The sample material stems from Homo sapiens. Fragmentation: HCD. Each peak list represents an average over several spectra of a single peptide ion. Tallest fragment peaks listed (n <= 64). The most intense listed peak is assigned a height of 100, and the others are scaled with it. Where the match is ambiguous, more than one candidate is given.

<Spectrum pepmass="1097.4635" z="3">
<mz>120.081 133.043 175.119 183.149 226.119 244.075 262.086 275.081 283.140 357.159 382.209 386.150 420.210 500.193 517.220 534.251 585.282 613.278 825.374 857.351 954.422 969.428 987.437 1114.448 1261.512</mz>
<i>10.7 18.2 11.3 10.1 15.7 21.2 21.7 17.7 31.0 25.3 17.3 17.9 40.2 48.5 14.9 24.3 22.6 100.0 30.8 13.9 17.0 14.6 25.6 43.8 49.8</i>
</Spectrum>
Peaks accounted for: 420.21 = y4; 534.25 = y5 +N; 825.37 = y8 +GSF; 954.42 = y9 +E; 1114.45 = y10 +C[Carbamidomethyl]; 1261.51 = y11 +F; 262.09 = b2 +C[Carbamidomethyl]T; 987.44 = b9; 244.08 = b2-18; 357.16 = b3-18; 969.43 = b9-18; 133.04 = a1; 226.12 = internal PGA; 275.08 = internal C[Carbamidomethyl]N; 283.14 = internal PAN; 382.21 = internal PANV; 386.15 = internal PGAC[Carbamidomethyl]; 500.19 = internal PGAC[Carbamidomethyl]N; 613.28 = internal PGAC[Carbamidomethyl]NI; 120.08 = imm(F)
First choice: C[Carbamidomethyl]TLPGAC[Carbamidomethyl]NIPANVSNC[Carbamidomethyl]NWFC[Carbamidomethyl]EGSFNGSEK, probability 0.90
PTMs: carbamidomethylation on C1, carbamidomethylation on C7, carbamidomethylation on C16 and carbamidomethylation on C20
Elemental formula: C137H204N40O47S4
Intensity explained: 89%
Residues whose order the peaks leave open: C1-T2, L3-I9, P10-W18, G22-F24, G26-K29